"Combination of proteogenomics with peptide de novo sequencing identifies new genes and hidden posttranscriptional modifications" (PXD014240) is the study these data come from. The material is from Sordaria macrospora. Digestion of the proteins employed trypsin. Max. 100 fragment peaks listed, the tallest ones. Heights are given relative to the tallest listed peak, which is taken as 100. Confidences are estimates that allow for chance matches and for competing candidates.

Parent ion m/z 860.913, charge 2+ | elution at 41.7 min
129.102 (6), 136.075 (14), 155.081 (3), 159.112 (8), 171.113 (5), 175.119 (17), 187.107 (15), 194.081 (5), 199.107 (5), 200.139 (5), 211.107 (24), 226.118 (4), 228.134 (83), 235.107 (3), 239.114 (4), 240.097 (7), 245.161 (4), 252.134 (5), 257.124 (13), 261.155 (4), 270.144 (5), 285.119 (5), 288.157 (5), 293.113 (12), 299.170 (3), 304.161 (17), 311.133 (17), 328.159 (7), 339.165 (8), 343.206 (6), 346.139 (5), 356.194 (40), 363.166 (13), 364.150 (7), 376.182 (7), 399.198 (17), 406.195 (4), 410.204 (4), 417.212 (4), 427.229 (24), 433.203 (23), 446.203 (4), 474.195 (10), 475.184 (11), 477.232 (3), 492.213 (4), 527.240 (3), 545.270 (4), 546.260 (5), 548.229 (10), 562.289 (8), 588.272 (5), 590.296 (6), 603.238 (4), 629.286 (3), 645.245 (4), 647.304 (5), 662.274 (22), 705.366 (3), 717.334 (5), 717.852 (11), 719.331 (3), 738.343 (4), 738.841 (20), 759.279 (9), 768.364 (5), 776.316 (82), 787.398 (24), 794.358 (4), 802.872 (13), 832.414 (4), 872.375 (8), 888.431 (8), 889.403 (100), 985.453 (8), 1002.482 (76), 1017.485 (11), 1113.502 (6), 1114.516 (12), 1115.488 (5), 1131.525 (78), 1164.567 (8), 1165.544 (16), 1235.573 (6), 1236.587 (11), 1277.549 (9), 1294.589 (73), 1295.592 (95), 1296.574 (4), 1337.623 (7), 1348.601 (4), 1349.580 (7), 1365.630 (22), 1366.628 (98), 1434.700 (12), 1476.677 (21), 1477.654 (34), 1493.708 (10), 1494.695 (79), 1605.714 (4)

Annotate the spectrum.
136.075: immonium Y; 175.119: y(1); 200.139: a(2); 211.107: b(2)-NH3; 228.134: b(2); 235.107: int(AY); 257.124: int(QQ); 293.113: int(YE); 304.161: y(2); 328.159: int(QQA); 339.165: b(3)-NH3; 346.139: int(AYE-H2O); 356.194: b(3); 363.166: int(QAY); 364.150: int(AYE); 406.195: int(YEL); 410.204: b(4)-NH3; 427.229: b(4); 433.203: y(3); 477.232: int(AYEL); 548.229: y(4); 590.296: b(5); 645.245: y(5)-NH3; 662.274: y(5); 719.331: b(6); 738.343: y(12)-H2O 2+; 776.316: y(6); 832.414: b(7); 872.375: y(7)-NH3; 889.403: y(7); 985.453: y(8)-NH3; 1002.482: y(8); 1131.525: y(9); 1294.589: y(10); 1295.592: y(10) M+1; 1348.601: y(11)-NH3; 1365.630: y(11)

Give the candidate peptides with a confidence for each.
1. VQQAYELLNNDEER | 99%